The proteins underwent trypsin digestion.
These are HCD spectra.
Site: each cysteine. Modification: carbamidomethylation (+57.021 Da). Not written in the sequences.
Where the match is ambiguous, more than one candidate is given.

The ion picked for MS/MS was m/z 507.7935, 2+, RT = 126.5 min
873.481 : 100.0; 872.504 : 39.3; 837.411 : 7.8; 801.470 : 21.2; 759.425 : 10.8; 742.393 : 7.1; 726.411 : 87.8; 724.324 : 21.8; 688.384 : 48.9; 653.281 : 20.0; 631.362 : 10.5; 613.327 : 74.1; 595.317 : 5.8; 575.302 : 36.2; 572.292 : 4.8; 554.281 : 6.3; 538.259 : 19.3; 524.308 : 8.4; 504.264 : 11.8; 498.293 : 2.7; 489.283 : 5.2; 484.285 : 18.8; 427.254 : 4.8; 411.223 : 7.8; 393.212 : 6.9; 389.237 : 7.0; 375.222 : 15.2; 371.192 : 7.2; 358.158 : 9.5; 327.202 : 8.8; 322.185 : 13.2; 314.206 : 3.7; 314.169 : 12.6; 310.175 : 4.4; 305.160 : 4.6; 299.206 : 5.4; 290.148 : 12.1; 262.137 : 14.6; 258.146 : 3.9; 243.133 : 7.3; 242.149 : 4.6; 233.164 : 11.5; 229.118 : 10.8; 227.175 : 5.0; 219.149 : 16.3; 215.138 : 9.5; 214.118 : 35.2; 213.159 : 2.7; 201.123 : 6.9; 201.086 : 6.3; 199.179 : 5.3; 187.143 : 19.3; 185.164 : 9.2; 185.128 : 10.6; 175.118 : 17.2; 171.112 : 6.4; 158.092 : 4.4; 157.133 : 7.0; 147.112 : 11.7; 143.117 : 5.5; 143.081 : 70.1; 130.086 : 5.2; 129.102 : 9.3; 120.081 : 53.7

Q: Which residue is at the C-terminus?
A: K, that is, lysine.

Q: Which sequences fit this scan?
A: {"[Carbamyl]-VAILAELDK": "high"}

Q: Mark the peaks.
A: 129.102 [y1-H2O]; 130.086 [y1-NH3]; 143.081 [b1]; 147.112 [y1]; 214.118 [b2]; 262.137 [y2]; 299.206 [a3]; 314.169 [internal LAE]; 327.202 [b3]; 358.158 [internal ELD]; 375.222 [y3]; 427.254 [internal ILAE]; 504.264 [y4]; 575.302 [y5]; 688.384 [y6]; 801.470 [y7]; 872.504 [y8]
Probable second peptide in the scan: TIVEELLADSEFR, charge 3, m/z 507.93; its peaks: 175.118 [y1]; 215.138 [b2]; 314.206 [b3]; 322.185 [y2]; 538.259 [y4]; 572.292 [b5]; 724.324 [y6]; 837.411 [y7]